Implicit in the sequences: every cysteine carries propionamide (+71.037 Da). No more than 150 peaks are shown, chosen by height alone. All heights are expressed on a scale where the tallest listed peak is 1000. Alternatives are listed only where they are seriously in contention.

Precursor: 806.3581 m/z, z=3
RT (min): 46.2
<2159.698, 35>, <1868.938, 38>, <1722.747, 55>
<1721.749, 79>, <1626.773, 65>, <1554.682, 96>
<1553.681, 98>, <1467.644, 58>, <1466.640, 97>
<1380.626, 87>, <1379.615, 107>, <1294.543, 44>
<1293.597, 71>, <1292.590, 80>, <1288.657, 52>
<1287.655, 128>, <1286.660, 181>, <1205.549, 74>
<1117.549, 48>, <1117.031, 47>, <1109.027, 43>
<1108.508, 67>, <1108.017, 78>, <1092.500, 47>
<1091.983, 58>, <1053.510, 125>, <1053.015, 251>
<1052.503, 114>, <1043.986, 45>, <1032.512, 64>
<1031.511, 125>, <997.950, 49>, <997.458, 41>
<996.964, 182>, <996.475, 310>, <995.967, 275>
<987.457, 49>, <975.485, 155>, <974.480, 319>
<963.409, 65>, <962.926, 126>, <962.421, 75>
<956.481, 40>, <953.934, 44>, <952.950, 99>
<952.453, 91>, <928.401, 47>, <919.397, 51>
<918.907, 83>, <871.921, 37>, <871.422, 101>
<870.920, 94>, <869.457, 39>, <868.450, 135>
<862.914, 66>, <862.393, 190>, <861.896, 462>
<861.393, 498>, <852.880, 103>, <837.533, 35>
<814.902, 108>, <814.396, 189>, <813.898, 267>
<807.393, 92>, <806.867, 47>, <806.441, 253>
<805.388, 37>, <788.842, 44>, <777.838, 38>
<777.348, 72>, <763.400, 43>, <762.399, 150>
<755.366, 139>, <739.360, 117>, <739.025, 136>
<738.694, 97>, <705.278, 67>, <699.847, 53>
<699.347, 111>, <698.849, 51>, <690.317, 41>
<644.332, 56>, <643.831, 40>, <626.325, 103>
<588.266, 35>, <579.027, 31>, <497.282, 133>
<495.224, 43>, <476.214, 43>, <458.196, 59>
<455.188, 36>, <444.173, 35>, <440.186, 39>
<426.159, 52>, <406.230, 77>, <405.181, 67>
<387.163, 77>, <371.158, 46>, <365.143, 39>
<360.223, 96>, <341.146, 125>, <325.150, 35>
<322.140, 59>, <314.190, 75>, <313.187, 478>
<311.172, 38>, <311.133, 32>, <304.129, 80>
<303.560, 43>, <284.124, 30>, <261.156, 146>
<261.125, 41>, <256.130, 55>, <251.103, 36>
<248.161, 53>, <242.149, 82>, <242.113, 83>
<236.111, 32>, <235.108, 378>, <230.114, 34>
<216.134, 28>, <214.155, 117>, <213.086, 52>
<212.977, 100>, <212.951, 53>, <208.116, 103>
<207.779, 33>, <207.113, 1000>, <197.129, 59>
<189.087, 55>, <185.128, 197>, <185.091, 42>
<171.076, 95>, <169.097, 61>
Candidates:
1. SFSTASDPASSSSCYLEEHVNK 0.99
Precursor error: +1.5 ppm; Explained intensity: 42%; Measured neutral mass: 2416.052 Da; Order taken from the database: S1-F2, T4-A5, P8-A9, N21-K22
Annotation: [(169.097, "internal PA"), (171.076, "internal ST-H2O"), (185.091, "internal DP-CO"), (189.087, "internal ST"), (207.113, "a2"), (208.116, "a2 iso1"), (213.086, "internal DP"), (235.108, "b2"), (236.111, "b2 iso1"), (256.130, "internal PAS"), (261.156, "y2"), (284.124, "internal DPA"), (304.129, "b3-H2O"), (322.140, "b3"), (360.223, "y3"), (371.158, "internal ASDP"), (405.181, "b4-H2O"), (476.214, "b5-H2O"), (497.282, "y4"), (626.325, "y5"), (690.317, "y11++"), (755.366, "y6"), (777.348, "y13++"), (852.880, "y15-NH3++"), (861.393, "y15++"), (861.896, "y15++ iso1"), (862.393, "y15++ iso2"), (868.450, "y7"), (869.457, "y7 iso1"), (918.907, "y16++"), (962.421, "y17++"), (962.926, "y17++ iso1"), (1031.511, "y8"), (1032.512, "y8 iso1"), (1091.983, "y20++"), (1205.549, "y9"), (1292.590, "y10"), (1293.597, "y10 iso1"), (1379.615, "y11"), (1380.626, "y11 iso1"), (1466.640, "y12"), (1467.644, "y12 iso1"), (1553.681, "y13"), (1554.682, "y13 iso1")]

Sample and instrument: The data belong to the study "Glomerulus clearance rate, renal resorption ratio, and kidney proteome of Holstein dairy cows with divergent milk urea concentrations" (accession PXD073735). The sample material stems from Bos taurus. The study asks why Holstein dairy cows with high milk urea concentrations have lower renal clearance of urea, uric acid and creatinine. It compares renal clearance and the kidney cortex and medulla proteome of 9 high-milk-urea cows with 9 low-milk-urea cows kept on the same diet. Conditions of this sample: strain: German Holstein; material: kidney cortex and medulla; medium: total mixed ration, 15% crude protein. Digestion protease: trypsin. Note that the instrument was Q Exactive HF.